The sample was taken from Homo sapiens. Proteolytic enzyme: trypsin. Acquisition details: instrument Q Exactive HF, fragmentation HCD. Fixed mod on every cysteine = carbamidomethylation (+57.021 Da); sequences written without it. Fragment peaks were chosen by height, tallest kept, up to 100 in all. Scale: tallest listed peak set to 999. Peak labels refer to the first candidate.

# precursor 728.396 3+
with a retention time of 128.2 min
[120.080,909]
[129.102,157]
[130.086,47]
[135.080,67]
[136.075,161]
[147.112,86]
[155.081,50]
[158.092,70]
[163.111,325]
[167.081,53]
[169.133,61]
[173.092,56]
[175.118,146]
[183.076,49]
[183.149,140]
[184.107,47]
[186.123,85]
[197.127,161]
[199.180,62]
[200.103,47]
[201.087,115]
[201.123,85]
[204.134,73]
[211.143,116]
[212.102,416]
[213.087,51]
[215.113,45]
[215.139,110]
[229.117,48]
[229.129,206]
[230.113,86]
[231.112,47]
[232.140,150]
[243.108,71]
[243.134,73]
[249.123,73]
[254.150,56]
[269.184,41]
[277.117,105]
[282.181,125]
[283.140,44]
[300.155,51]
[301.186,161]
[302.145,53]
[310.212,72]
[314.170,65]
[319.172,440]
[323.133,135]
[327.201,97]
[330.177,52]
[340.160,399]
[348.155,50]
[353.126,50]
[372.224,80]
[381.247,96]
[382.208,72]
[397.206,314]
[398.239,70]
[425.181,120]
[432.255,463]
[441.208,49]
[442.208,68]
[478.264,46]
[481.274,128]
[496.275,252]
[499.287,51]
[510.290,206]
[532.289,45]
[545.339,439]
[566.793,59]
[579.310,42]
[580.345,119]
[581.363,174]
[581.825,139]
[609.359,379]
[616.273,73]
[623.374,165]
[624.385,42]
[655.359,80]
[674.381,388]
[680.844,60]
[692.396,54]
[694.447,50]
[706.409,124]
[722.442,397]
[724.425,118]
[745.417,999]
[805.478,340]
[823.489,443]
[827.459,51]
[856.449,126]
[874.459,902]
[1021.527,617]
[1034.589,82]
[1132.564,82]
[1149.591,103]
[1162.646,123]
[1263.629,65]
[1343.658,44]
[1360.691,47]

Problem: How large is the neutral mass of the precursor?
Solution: A neutral mass of 2182.166 Da follows from (m/z − 1.00728) × 3.

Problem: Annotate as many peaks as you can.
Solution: y(1) +R at 175.118, y(2) +G at 232.140, y(3) +S at 319.172, y(4) +L at 432.255, y(5) +L at 545.339, y(6) +E at 674.381, y(7) +A at 745.417, y(8) +E at 874.459, y(9) +F at 1021.527, y(10) +Q at 1149.591, y(11) +N at 1263.629, y(12) +P at 1360.691, y(12)^2 at 680.844, b(2) +VP at 197.127, b(3) +L at 310.212, b(4) +A at 381.247, b(5) +D at 496.275, b(6) +I at 609.359, b(7) +I at 722.442, b(8) +T at 823.489, b(10) +PN at 1034.589, b(11) +Q at 1162.646, y(1)-17 at 158.092, y(2)-17 at 215.113, y(3)-17 at 302.145, y(8)-18 at 856.449, y(10)-17 at 1132.564, y(12)-17 at 1343.658, b(5)-18 at 478.264, b(8)-18 at 805.478, a(2) at 169.133, a(6) at 581.363, a(7) at 694.447, internal EA-28 at 173.092, internal EA-18 at 183.076, internal PL-28 at 183.149, internal PN-28 at 184.107, internal EA at 201.087, internal LS at 201.123, internal PL at 211.143, internal PN at 212.102, internal IT at 215.139, internal DI at 229.117, internal NQ at 243.108, internal EL at 243.134, internal FE-28 at 249.123, internal FE at 277.117, internal PLA at 282.181, internal LAD at 300.155, internal AEL at 314.170, internal PNQ at 340.160, internal FEA at 348.155, internal PLAD at 397.206, internal TPNQ at 441.208, internal PLADI at 510.290, internal PNQFE at 616.273, internal PLADII at 623.374, F immonium at 120.080

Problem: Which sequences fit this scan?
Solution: VPLADIITPNQFEAELLSGR
Confidence: high, 99%

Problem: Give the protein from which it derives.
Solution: Pyridoxal kinase (PDXK, O00764), residues 141 to 160.

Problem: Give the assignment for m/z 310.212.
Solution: m/z 310.212, ion b(3), the first 3 residues (VPL), charge 1+.

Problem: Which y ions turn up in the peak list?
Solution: y1, y2, y3, y4, y5, y6, y7, y8, y9, y10, y11 and y12.

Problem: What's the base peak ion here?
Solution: m/z: 745.417 | Ion: y(7) | Description: the last 7 residues (AELLSGR), charge 1+